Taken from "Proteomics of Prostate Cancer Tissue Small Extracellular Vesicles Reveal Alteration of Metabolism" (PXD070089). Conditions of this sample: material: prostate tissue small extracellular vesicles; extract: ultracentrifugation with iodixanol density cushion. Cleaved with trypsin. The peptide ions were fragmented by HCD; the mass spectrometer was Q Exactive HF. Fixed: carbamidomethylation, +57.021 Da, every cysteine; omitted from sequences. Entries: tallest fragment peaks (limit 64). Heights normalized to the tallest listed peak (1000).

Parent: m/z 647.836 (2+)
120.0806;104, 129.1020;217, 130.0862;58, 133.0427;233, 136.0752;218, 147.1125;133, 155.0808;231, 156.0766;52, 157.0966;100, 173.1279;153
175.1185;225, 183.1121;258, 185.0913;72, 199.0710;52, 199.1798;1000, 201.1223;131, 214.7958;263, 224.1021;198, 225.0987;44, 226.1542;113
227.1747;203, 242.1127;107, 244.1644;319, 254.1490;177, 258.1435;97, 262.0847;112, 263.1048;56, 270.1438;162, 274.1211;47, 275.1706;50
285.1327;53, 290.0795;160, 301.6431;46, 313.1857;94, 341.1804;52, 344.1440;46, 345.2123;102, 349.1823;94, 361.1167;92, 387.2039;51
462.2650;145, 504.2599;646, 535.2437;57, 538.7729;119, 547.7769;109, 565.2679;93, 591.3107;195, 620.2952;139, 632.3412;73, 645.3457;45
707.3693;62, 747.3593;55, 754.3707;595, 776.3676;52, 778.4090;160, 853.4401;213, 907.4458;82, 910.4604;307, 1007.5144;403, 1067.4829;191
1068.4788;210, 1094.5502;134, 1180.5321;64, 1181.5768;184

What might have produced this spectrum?
ISSPGVYELSSR (almost certain, 99%)

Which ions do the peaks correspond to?
int. GV-CO at 129.1020; immonium Y at 136.0752; int. PG at 155.0808; int. GV at 157.0966; a2 at 173.1279; y1 at 175.1185; b2-H2O at 183.1121; int. SP at 185.0913; b2 at 201.1223; int. SPG-H2O at 224.1021; int. SPG at 242.1127; int. PGV at 254.1490; b3-H2O at 270.1438; int. SPGV at 341.1804; y3 at 349.1823; y4 at 462.2650; y9(2+) at 504.2599; y10-H2O(2+) at 538.7729; y10(2+) at 547.7769; y5 at 591.3107; y6 at 754.3707; y7 at 853.4401; y8 at 910.4604; y9 at 1007.5144; y10 at 1094.5502; y11 at 1181.5768

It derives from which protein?
Mucin-2 (Fcgbp, E9Q9C6), residues 2431 to 2442; the same sequence is also encoded elsewhere (other genes: 1).

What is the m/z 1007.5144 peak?
The ion observed at m/z 1007.5144 is y9. It represents the last 9 residues (PGVYELSSR), charge 1+.

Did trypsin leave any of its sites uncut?
None present.